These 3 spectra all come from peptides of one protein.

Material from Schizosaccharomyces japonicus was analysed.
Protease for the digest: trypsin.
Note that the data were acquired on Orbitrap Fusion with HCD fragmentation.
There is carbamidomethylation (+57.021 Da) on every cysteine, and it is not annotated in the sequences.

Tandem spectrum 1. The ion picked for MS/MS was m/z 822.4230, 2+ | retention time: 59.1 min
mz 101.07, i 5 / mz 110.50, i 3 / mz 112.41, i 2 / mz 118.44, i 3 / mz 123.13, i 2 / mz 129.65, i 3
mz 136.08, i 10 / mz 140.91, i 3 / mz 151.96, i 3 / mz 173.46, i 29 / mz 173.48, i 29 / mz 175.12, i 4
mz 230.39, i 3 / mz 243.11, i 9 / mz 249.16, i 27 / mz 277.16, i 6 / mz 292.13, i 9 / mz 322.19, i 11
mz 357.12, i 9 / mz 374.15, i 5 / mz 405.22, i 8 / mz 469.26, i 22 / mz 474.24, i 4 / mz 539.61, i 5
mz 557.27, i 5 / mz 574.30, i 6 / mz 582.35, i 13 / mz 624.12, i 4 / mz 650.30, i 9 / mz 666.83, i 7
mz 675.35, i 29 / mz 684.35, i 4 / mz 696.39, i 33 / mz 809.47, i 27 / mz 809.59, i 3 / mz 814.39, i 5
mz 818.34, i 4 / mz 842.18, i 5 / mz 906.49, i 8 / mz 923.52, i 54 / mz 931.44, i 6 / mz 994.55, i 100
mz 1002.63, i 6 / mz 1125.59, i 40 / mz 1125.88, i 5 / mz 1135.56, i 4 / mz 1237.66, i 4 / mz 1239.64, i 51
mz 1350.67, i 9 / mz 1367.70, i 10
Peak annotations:
y1+ +R	175.12
y2+ +F	322.19
y3+ +F	469.26
y4+ +L	582.35
y5+ +N	696.39
y6+ +L	809.47
y7+ +N	923.52
y8+ +A	994.55
y9+ +M	1125.59
y10+ +N	1239.64
y11+ +Q	1367.70
y11++	684.35
b2+ +LY	277.16
b3+ +Q	405.22
b5+ +NM	650.30
y7-NH3+	906.49
y11-NH3+	1350.67
b7-NH3+	818.34
b8-NH3+	931.44
a2+	249.16
internal-QN	243.11
internal-YQ	292.13
internal-QNM	374.15
immonium Q	101.07
immonium Y	136.08
First choice: LYQNMANLNLFFR
Chance of being right: 99%

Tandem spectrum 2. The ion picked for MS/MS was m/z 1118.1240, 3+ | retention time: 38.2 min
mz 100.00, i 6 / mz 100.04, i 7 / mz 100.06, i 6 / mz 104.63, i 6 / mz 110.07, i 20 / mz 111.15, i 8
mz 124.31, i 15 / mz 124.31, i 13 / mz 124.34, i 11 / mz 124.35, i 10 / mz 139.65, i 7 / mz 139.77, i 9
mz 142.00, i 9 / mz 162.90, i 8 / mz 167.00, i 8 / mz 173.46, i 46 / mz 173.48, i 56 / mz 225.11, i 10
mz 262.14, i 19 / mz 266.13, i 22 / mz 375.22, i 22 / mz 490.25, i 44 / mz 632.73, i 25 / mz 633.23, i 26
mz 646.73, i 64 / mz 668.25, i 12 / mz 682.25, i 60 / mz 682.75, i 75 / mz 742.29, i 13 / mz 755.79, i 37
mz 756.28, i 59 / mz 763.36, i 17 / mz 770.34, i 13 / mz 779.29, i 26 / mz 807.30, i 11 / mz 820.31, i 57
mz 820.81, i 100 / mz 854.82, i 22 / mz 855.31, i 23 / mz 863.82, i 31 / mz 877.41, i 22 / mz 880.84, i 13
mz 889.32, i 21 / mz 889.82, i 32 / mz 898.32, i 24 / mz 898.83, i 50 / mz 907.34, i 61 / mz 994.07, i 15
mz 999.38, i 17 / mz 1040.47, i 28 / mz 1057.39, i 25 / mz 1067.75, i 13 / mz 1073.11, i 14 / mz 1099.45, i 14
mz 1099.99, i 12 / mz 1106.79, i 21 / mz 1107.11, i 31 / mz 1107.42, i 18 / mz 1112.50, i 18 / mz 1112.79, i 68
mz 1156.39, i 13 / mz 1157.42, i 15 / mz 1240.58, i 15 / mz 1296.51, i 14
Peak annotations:
y2+ +DK	262.14
y3+ +L	375.22
y4+ +D	490.25
y6+ +CI	763.36
y7+ +N	877.41
y8+ +Y	1040.47
y10+ +SL	1240.58
b2+ +HQ	266.13
b6+	779.29
b10++	646.73
b11++ +A	682.25
b12++ +F	755.79
b13++ +E	820.31
b14++ +S	863.82
b15++ +S	907.34
b17++ +PS	999.38
b14-H2O++	854.82
b14-NH3++	855.31
b15-H2O++	898.32
b15-NH3++	898.83
immonium H	110.07
b11++ iso1	682.75
b12++ iso1	756.28
b13++ iso1	820.81
First choice: HQCTHDCSEHAFESSPSDSLYNCIDLDK
Chance of being right: 99%

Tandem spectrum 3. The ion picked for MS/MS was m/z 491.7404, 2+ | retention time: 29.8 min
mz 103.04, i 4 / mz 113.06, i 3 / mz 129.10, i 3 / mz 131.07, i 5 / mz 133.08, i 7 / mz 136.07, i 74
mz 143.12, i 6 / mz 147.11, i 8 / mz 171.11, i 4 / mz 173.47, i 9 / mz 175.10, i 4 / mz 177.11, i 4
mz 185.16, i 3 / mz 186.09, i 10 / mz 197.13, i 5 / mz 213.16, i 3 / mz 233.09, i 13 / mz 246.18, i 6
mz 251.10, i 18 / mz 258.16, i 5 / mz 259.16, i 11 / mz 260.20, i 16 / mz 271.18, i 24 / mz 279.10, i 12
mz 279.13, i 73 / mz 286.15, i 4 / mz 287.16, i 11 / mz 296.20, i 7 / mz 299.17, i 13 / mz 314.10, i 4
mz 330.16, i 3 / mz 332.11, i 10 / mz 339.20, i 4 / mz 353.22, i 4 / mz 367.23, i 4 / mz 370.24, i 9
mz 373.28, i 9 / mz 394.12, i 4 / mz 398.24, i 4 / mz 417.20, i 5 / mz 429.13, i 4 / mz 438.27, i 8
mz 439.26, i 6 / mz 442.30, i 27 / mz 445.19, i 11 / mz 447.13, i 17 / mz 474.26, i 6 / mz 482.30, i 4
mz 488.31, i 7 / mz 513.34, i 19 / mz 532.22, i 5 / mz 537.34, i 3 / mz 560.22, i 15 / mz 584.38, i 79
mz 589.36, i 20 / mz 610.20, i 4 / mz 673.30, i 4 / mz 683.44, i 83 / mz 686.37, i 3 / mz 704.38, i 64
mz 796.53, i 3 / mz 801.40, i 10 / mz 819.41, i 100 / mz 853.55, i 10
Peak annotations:
y1+ +K	147.11
y2+ +L	260.20
y3+ +I	373.28
y4+ +D	488.31
y5+ +T	589.36
y6+ +D	704.38
y7+ +D	819.41
b2+ +YD	279.10
b3+ +D	394.12
b5+ +TD	610.20
y1-H2O+	129.10
y6-H2O+	686.37
y7-H2O+	801.40
a2+	251.10
internal-DDT-H2O	314.10
internal-TDI	330.16
internal-DDT	332.11
internal-DTDI	445.19
internal-DDTD	447.13
immonium Y	136.07
First choice: YDDTDILK
Chance of being right: 99%

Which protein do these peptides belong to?
Proteasome interacting protein (txc1, B6K5L4).

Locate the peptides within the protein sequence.
HQCTHDCSEHAFESSPSDSLYNCIDLDK (4-31), YDDTDILK (54-61), LYQNMANLNLFFR (140-152).

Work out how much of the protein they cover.
24% (49 of 208 residues).